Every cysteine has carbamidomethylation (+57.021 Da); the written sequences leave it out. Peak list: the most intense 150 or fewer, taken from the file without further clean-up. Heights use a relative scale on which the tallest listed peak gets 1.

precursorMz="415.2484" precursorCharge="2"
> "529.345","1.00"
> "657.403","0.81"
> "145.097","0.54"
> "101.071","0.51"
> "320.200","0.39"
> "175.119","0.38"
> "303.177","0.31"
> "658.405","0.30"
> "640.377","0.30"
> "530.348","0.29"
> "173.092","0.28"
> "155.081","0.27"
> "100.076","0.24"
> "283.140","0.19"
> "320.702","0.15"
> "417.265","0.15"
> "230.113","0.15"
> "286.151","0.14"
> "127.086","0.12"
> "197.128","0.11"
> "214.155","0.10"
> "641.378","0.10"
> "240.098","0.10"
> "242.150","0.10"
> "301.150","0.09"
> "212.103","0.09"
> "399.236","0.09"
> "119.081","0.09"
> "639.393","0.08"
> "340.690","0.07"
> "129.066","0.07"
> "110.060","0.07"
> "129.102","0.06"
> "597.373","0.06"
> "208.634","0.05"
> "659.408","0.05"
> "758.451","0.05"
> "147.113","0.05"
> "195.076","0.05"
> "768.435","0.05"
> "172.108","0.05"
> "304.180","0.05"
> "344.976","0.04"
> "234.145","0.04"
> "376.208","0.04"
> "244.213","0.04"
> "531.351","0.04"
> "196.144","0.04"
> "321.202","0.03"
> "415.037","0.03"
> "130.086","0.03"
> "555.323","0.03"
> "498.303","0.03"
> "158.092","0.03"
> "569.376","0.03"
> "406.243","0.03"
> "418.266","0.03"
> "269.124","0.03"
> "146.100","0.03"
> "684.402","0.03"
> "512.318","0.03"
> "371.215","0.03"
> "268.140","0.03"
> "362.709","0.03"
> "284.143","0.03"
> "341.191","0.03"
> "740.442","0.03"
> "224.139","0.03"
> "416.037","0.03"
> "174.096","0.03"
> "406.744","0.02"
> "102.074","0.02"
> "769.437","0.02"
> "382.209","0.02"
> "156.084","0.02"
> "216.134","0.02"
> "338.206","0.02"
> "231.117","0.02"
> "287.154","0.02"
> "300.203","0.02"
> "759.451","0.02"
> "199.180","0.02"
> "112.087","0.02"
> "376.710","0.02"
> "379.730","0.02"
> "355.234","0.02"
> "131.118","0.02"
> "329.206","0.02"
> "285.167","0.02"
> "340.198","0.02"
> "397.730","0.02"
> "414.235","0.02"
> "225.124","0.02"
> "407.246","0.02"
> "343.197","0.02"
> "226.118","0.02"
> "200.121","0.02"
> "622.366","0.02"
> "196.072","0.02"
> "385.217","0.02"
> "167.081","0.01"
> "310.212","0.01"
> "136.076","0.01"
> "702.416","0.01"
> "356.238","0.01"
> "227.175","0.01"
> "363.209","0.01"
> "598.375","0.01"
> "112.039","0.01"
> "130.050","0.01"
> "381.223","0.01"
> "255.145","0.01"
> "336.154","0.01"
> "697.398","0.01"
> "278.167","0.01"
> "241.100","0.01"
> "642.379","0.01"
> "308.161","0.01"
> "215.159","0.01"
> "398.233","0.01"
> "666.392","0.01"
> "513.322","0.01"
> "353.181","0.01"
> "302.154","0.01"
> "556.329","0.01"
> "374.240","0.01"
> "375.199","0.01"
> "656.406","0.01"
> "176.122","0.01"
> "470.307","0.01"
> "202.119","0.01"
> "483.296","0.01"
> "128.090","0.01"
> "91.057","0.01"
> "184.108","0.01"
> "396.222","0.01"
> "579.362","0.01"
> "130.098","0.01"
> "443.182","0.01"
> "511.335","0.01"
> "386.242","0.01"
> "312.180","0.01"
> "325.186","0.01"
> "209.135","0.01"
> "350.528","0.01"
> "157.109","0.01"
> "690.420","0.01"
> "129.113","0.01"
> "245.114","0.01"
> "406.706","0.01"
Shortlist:
* ATQIIQR (confidence 0.99)
Modifications: none
Elemental formula: C35H64N12O11
Monoisotopic mass: 828.4818 Da
Error: +0.6 ppm
Matched intensity: 67%
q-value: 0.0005
From protein: DNA/RNA-binding protein Alba-like domain-containing protein (EHI_006070, C4M2P1)
Organism: Entamoeba histolytica
Observed mass: 828.482 Da
Ion assignments: 175.119 y1, 303.177 y2, 529.345 y4, 657.403 y5, 329.206 y5++, 758.451 y6, 379.730 y6++, 173.092 b2, 301.150 b3, 157.109 y1-H2O, 158.092 y1-NH3, 285.167 y2-H2O, 286.151 y2-NH3, 399.236 y3-NH3, 511.335 y4-H2O, 512.318 y4-NH3, 640.377 y5-NH3, 740.442 y6-H2O, 371.215 y6-NH3++, 155.081 b2-H2O, 283.140 b3-H2O, 396.222 b4-H2O, 145.097 a2, 406.243 p-H2O++, 199.180 int. II-CO, 202.119 int. TQ-CO, 212.103 int. TQ-H2O, 214.155 int. QI-CO, 227.175 int. II, 230.113 int. TQ, 242.150 int. QI, 325.186 int. TQI-H2O, 343.197 int. TQI, 355.234 int. QII, 483.296 int. QIIQ, 101.071 imm. Q, 112.087 imm. R-NH3, 129.113 imm. R, 102.074 imm. Q M+1, 146.100 a2 M+1, 156.084 b2-H2O M+1, 174.096 b2 M+1, 176.122 y1 M+1, 215.159 int. QI-CO M+1, 231.117 int. TQ M+1, 284.143 b3-H2O M+1, 287.154 y2-NH3 M+1, 302.154 b3 M+1, 304.180 y2 M+1, 406.744 p-H2O++ M+1, 407.246 p-H2O++ M+2, 513.322 y4-NH3 M+1, 530.348 y4 M+1, 531.351 y4 M+2, 641.378 y5-NH3 M+1, 642.379 y5-NH3 M+2, 658.405 y5 M+1, 659.408 y5 M+2, 759.451 y6 M+1

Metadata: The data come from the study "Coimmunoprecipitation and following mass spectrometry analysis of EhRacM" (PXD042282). Organism(s): Entamoeba histolytica HM-1:IMSS. Peptides were produced with trypsin as the protease. Recorded on Orbitrap Fusion Lumos.